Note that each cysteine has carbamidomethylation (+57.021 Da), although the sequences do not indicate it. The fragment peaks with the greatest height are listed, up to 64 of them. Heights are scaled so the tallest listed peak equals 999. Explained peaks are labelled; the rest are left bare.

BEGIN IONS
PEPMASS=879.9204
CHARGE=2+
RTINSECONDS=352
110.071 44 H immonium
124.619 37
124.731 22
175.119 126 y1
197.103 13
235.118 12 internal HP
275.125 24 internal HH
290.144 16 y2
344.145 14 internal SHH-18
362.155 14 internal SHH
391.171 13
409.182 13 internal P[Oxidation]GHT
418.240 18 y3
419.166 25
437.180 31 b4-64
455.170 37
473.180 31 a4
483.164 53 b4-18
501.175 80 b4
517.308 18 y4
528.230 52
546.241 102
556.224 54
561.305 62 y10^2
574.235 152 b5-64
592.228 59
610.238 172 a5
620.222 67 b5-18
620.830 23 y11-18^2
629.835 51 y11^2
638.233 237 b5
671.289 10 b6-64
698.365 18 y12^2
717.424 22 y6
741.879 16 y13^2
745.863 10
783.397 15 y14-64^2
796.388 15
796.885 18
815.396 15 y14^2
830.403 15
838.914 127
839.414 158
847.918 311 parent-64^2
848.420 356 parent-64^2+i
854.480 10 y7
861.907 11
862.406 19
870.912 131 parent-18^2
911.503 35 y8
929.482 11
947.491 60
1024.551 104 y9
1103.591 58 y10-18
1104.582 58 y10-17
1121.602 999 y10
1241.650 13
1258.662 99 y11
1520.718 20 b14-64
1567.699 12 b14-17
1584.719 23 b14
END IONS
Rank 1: EM[Oxidation]SHHPP[Oxidation]GHTVVKDR, 90%
Mods: oxidation on M2 and oxidation on P7
Chemical formula: C73H115N25O24S
Precursor error: -0.3 ppm
Matched intensity: 80%
Bonds covered: 13 of 14
From protein: Sarcoplasmic reticulum histidine-rich calcium-binding protein (HRC, P23327)
Position in protein: 460-474
Taxon: Homo sapiens
Order taken from the database: T10-V11

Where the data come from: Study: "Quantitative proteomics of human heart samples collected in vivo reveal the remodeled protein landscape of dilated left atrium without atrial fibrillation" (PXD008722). The sample analysed here came from Homo sapiens. Recorded for this sample: material: right atrium biopsy; clinical group: mitral valve regurgitation; fraction: 3. Cleavage enzyme: trypsin. Fragmentation was carried out by HCD, with Q Exactive as the instrument.